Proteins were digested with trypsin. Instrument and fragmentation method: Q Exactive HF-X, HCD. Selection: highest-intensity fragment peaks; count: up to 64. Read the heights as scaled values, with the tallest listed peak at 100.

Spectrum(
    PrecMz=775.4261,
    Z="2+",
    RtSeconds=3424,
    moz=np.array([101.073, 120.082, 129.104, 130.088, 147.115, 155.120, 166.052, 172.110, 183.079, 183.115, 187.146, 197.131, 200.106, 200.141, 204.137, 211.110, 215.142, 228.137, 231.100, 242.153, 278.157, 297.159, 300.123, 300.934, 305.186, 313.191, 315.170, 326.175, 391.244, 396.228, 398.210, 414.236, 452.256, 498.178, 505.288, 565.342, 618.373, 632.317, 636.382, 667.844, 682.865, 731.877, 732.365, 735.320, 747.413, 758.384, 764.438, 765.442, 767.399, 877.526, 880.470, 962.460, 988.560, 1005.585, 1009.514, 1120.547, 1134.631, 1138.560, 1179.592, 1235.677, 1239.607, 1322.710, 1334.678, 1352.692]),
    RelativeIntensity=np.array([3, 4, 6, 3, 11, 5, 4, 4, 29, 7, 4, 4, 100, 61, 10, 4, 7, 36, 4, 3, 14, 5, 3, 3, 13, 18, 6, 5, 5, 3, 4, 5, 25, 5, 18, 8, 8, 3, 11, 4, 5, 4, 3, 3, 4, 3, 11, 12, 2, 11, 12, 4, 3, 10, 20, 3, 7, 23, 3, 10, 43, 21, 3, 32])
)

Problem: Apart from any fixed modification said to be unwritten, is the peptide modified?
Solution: No reportable modification.

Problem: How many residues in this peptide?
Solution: The peptide has 14 residues.

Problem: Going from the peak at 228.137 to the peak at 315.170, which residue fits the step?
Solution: Gap of 87.033 observed, consistent with residue mass 87.032 for serine (S).

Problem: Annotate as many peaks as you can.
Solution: 101.073 [immonium Q], 120.082 [immonium F], 129.104 [y1-H2O+], 130.088 [y1-NH3+], 147.115 [y1+], 200.141 [a2+], 204.137 [y2+], 211.110 [b2-NH3+], 228.137 [b2+], 297.159 [b3-H2O+], 305.186 [y3+], 315.170 [b3+], 398.210 [b4-H2O+], 452.256 [y4+], 565.342 [y5+], 618.373 [y6-H2O+], 636.382 [y6+], 747.413 [y7-NH3+], 764.438 [y7+], 877.526 [y8+], 988.560 [y9-NH3+], 1005.585 [y9+], 1134.631 [y10+], 1235.677 [y11+], 1322.710 [y12+]

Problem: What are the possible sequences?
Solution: NLSTEQLQAIFTGK
Confidence: firm, 99%
Other candidates: none in contention
Probably mixed in: AQLTEEDFINIMK, charge 2, m/z 776.40; its peaks: 200.106 [b2+], 278.157 [y2+], 313.191 [b3+], 391.244 [y3+], 505.288 [y4+], 765.442 [y6+], 880.470 [y7+], 1009.514 [y8+], 1138.560 [y9+], 1239.607 [y10+], 1352.692 [y11+]